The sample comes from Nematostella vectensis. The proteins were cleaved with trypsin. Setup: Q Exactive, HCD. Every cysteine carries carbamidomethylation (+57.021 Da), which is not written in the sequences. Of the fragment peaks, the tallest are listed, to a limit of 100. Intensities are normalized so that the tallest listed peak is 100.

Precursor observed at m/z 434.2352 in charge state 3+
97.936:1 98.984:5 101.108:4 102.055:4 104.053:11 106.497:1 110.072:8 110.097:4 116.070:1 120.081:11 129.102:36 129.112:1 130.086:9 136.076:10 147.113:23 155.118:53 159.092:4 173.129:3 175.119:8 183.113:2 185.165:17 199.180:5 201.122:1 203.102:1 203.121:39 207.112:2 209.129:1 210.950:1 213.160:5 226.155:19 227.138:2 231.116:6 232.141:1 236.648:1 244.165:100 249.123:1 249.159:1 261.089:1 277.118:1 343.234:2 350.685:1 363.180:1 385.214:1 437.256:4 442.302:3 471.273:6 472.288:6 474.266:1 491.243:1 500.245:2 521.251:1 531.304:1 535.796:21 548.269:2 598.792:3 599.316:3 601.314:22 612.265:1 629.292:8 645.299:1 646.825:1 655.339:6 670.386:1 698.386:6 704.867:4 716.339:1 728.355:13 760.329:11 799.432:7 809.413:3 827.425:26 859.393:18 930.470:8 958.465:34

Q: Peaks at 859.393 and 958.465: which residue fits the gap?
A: For a gap of 99.072, the match is valine (V), with residue mass 99.068.

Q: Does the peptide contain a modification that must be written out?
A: No, nothing to report.

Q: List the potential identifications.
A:
1. VMELRDDVVPK (prob. 99%)

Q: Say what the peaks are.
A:
101.108  immonium K
102.055  immonium E
104.053  immonium M
129.102  y1-H2O
129.112  immonium R
130.086  y1-NH3
147.113  y1
203.121  a2
226.155  y2-H2O
227.138  y2-NH3
231.116  b2
244.165  y2
261.089  internal-ME
343.234  y3
442.302  y4
471.273  y8²⁺
500.245  internal-LRDD
535.796  y9²⁺
601.314  y10²⁺
859.393  b7
930.470  a8
958.465  b8

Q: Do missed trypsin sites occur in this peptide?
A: The chain stayed uncut after R5, which makes 1.

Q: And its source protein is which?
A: Peptidyl-prolyl cis-trans isomerase (NEMVEDRAFT_v1g237586, A7SXN2), residues 20 to 30.

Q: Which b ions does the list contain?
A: b2, b7 and b8.